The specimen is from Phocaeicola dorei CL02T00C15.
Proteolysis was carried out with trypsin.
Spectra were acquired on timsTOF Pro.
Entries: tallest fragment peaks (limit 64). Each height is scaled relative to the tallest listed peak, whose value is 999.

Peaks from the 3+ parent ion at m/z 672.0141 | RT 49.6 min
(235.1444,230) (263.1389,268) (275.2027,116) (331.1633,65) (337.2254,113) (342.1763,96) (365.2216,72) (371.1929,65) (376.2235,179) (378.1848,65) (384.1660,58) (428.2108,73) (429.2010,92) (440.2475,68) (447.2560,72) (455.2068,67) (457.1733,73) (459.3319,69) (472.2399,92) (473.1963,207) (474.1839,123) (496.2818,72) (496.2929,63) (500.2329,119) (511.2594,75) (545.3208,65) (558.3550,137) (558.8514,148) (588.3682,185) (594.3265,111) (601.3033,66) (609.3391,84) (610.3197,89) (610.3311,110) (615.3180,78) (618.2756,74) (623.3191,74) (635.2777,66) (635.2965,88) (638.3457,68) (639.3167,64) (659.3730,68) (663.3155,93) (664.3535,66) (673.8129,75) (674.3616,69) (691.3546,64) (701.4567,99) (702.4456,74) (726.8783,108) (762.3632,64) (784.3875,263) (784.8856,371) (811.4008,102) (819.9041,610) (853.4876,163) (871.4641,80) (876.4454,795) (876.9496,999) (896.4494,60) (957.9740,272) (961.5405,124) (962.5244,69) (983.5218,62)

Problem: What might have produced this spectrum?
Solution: VYLADAEYQEMIEAIKK
Match probability: 99%

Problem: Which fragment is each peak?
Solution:
- 235.1444: a2
- 263.1389: b2
- 275.2027: y2
- 371.1929: internal LADA
- 376.2235: b3
- 447.2560: b4
- 459.3319: y4
- 588.3682: y5
- 615.3180: b6-18
- 691.3546: y11(2+)
- 701.4567: y6
- 726.8783: y12(2+)
- 762.3632: b7
- 784.3875: y13(2+)
- 784.8856: y13(2+) isotope
- 811.4008: y14-17(2+)
- 819.9041: y14(2+)
- 876.4454: y15(2+)
- 876.9496: y15(2+) isotope
- 957.9740: y16(2+)
- 961.5405: y8

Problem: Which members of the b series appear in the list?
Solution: b2, b3, b4 and b7.